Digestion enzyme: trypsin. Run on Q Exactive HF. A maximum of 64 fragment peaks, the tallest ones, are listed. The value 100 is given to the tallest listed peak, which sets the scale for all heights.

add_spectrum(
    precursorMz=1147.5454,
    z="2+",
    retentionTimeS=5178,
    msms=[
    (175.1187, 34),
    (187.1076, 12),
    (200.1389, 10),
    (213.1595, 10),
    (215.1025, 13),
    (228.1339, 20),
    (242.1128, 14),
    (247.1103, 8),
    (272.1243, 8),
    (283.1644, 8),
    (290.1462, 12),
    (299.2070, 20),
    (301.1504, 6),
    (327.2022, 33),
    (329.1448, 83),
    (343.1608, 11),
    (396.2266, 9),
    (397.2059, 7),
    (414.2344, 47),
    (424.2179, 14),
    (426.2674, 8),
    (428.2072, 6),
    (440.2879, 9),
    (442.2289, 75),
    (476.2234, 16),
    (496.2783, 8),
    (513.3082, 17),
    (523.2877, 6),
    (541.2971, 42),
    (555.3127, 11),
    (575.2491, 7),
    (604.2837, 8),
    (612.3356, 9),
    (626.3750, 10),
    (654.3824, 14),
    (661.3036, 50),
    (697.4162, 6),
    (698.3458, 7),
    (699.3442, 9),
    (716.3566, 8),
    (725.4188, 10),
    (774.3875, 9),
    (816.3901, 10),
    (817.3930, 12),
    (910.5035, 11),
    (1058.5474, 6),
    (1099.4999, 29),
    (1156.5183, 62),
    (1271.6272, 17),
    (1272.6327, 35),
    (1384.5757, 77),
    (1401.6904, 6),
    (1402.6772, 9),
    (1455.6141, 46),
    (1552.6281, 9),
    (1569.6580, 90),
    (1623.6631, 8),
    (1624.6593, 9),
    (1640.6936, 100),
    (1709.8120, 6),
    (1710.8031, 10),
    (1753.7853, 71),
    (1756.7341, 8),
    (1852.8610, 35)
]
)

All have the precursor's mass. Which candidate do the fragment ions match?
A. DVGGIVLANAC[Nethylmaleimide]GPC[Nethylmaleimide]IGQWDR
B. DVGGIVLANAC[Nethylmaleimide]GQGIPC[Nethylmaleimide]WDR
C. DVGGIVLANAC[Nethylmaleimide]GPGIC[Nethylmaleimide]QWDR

The peptide is DVGGIVLANAC[Nethylmaleimide]GPC[Nethylmaleimide]IGQWDR (A).

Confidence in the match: 0.90
What each peak is: {"y1": 175.1187, "a2": 187.1076, "internal IV": 213.1595, "b2": 215.1025, "internal GGI": 228.1339, "b3": 272.1243, "y2": 290.1462, "a4": 301.1504, "internal VGGI": 327.2022, "b4": 329.1448, "a5": 414.2344, "b5-H2O": 424.2179, "b5": 442.2289, "y3": 476.2234, "b6-H2O": 523.2877, "b6": 541.2971, "y4": 604.2837, "b7": 654.3824, "y5": 661.3036, "b8": 725.4188, "y6": 774.3875, "b10": 910.5035, "y8": 1099.4999, "y9": 1156.5183, "y10": 1384.5757, "y11": 1455.6141, "y12-NH3": 1552.6281, "y12": 1569.6580, "y13-NH3": 1623.6631, "y13-NH3 iso1": 1624.6593, "y13": 1640.6936, "y14": 1753.7853, "y15": 1852.8610}